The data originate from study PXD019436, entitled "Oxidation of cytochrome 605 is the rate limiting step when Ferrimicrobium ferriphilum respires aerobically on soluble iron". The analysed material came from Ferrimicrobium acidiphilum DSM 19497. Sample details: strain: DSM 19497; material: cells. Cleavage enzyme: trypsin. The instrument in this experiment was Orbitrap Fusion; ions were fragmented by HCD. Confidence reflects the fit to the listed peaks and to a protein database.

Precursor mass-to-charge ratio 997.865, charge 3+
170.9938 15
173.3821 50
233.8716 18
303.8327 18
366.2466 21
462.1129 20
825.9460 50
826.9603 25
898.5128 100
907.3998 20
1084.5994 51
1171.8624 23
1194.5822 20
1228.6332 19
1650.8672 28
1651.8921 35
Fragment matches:
825.9460	y14(2+)
898.5128	y8
1084.5994	y9
1228.6332	b11
1650.8672	y14
Interpretation: AWFDPLNTVALIPNLNQWPTNQLAVR
Reliability: tentative, 60%